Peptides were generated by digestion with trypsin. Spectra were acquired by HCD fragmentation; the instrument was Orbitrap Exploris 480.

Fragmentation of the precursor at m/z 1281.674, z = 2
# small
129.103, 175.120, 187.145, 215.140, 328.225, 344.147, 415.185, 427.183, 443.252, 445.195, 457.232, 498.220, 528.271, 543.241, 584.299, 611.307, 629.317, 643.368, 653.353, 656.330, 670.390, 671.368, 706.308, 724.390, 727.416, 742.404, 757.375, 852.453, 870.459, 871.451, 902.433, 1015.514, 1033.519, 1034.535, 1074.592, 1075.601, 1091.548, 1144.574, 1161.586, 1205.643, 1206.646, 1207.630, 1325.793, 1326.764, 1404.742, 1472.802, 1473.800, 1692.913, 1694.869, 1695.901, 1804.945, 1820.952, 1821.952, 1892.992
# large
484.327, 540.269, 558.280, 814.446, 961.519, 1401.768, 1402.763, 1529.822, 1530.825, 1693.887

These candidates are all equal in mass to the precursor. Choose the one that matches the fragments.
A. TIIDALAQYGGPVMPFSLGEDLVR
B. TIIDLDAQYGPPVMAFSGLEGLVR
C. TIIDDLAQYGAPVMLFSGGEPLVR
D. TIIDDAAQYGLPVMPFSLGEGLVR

Pick C, TIIDDLAQYGAPVMLFSGGEPLVR. For the b and y ions, the match counts are 4 for A, 11 for B, 21 for C and 10 for D.

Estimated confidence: very strong
Peak annotations:
175.12: y1
484.33: y4
670.39: y6
727.42: y7
814.45: y8
961.52: y9
1074.59: y10
1205.64: y11
1401.77: y13
1472.80: y14
1529.82: y15
1820.95: y17
215.14: b2
328.23: b3
443.25: b4
558.28: b5
671.37: b6
742.40: b7
870.46: b8
1033.52: b9
1161.59: b11
540.27: b5-H2O
653.35: b6-H2O
724.39: b7-H2O
852.45: b8-H2O
1015.51: b9-H2O
187.15: a2
643.37: a6
344.15: internal-IDD
415.19: internal-DDLA
457.23: internal-IIDD
1075.60: y10 iso1
1206.65: y11 iso1
1402.76: y13 iso1
1473.80: y14 iso1
1530.83: y15 iso1